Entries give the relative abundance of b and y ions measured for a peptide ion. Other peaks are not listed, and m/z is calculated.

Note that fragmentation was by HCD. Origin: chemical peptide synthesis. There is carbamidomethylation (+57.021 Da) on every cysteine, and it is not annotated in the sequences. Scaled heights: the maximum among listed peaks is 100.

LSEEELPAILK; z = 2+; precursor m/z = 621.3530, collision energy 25
147.113 : 9 y1
201.123 : 36 b2
260.197 : 20 y2
271.189 : 1 y5++
330.166 : 9 b3
373.281 : 5 y3
444.318 : 4 y4
456.774 : 3 y8++
459.209 : 13 b4
521.295 : 13 y9++
541.371 : 100 y5
564.811 : 15 y10++
588.251 : 16 b5
654.455 : 39 y6
701.335 : 9 b6
783.497 : 50 y7
869.425 : 4 b8
912.540 : 56 y8
982.509 : 6 b9
1041.583 : 48 y9
1095.593 : 2 b10
1128.615 : 37 y10

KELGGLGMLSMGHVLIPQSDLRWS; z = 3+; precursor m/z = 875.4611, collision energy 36
106.050 : 2 y1
258.145 : 7 b2
292.129 : 2 y2
371.229 : 9 b3
428.250 : 4 b4
448.230 : 3 y3
485.272 : 4 b5
494.746 : 6 y8++
561.314 : 44 y4
598.356 : 7 b6
656.331 : 56 b13++
676.341 : 2 y5
705.865 : 29 b14++
762.407 : 14 b15++
786.418 : 7 b8
818.949 : 3 b16++
891.432 : 5 y7
899.502 : 3 b9
986.534 : 3 b10
988.485 : 100 y8
1101.569 : 17 y9
1117.574 : 4 b11
1174.596 : 16 b12
1214.653 : 22 y10
1313.721 : 5 y11

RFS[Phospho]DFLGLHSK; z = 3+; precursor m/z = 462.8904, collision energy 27
147.113 : 2 y1
186.106 : 1 y3++
234.145 : 5 y2
242.648 : 1 y4++
271.158 : 8 y5++
327.700 : 13 y6++
371.204 : 13 y3
401.235 : 4 y7++
484.288 : 7 y4
541.309 : 100 y5
586.202 : 21 b4
654.393 : 21 y6
733.271 : 49 b5
846.355 : 2 b6
903.376 : 2 b7
1016.460 : 2 b8

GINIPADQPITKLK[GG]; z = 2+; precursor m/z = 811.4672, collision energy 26
171.113 : 5 b2
261.156 : 6 y1
285.156 : 65 b3
374.240 : 4 y2
398.240 : 17 b4
495.293 : 1 b5
502.335 : 4 y3
603.382 : 5 y4
612.851 : 39 y10++
669.393 : 8 y11++
681.357 : 2 b7
726.414 : 3 y12++
782.956 : 1 y13++
809.415 : 6 b8
813.519 : 19 y6
941.578 : 5 y7
1019.552 : 1 b10
1056.605 : 4 y8
1127.642 : 4 y9
1224.695 : 100 y10
1337.779 : 1 y11
1361.779 : 4 b13

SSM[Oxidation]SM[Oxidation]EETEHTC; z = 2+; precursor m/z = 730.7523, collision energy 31
175.071 : 12 b2
179.048 : 21 y1
280.096 : 41 y2
322.107 : 33 b3
409.139 : 21 b4
417.155 : 74 y3
546.198 : 23 y4
647.245 : 70 y5
776.288 : 51 y6
905.331 : 83 y7
1052.366 : 41 y8
1139.398 : 100 y9

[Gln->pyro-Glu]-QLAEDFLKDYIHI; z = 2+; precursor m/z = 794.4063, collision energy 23
269.161 : 56 y2
296.160 : 4 b3
382.245 : 3 y3
425.203 : 3 b4
524.795 : 13 y8++
540.230 : 17 b5
545.308 : 10 y4
582.308 : 12 y9++
646.830 : 6 y10++
660.335 : 9 y5
682.348 : 7 y11++
687.298 : 15 b6
728.859 : 100 b12++
788.430 : 16 y6
800.383 : 12 b7
901.514 : 8 y7
1043.504 : 11 b9
1048.583 : 6 y8
1163.609 : 3 y9
1206.568 : 9 b10
1319.652 : 31 b11

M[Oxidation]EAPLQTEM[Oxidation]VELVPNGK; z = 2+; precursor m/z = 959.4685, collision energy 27
204.134 : 4 y2
277.085 : 23 b2
318.177 : 2 y3
348.122 : 37 b3
415.230 : 100 y4
514.298 : 10 y5
558.259 : 4 b5
627.382 : 3 y6
686.318 : 4 b6
756.425 : 4 y7
785.911 : 17 y14++
787.365 : 2 b7
821.429 : 8 y15++
855.493 : 2 y8
916.408 : 1 b8
1002.529 : 2 y9
1131.571 : 2 y10
1162.512 : 2 b10
1232.619 : 7 y11
1291.554 : 2 b11
1360.678 : 3 y12
1404.639 : 3 b12
1503.707 : 5 b13
1570.815 : 12 y14

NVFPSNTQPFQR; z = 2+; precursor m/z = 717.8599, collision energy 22
175.119 : 2 y1
214.119 : 37 b2
361.187 : 40 b3
537.770 : 52 y9++
547.299 : 18 y4
611.304 : 93 y10++
660.838 : 1 y11++
675.357 : 4 y5
760.362 : 1 b7
776.405 : 4 y6
888.421 : 4 b8
890.448 : 3 y7
977.480 : 5 y8
1074.533 : 100 y9
1221.601 : 18 y10